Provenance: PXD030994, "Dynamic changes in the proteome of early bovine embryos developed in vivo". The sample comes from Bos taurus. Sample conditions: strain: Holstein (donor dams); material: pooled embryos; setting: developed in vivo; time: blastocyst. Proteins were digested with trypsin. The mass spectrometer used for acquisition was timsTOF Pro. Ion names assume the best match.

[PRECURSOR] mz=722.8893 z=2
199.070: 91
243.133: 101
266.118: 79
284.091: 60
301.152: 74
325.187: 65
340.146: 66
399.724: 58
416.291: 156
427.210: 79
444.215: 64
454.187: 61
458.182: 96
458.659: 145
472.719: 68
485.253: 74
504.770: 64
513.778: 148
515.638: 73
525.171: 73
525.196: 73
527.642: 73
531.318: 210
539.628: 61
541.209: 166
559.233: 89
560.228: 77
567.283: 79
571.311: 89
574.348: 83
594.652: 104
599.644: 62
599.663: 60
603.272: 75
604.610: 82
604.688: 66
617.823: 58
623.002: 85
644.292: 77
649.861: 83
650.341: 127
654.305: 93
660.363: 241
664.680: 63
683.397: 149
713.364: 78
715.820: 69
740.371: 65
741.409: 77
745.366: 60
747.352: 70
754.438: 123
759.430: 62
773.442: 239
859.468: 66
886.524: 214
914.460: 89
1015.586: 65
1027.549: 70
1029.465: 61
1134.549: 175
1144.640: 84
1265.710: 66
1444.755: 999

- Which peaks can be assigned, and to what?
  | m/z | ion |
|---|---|
| 416.291 | y3 |
| 485.253 | int. ELIE |
| 531.318 | y4 |
| 559.233 | b5 |
| 649.861 | y11-NH3++ |
| 654.305 | b6-H2O |
| 660.363 | y5 |
| 773.442 | y6 |
| 886.524 | y7 |
| 914.460 | b8 |
| 1015.586 | y8 |
| 1029.465 | b9 |
| 1444.755 | prec |

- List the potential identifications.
  EATQELIEDLRK
Confidence: good

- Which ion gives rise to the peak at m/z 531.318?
  m/z 531.318 is assigned as y4, that is, the last 4 residues (DLRK), charge 1+.

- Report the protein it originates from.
  Rab11 family-interacting protein 3 (RAB11FIP3, A0A3Q1LHY8), residues 601 to 612; it is shared, with other genes numbering 1.

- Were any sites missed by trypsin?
  1, after R11.

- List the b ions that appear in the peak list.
  b5, b8 and b9.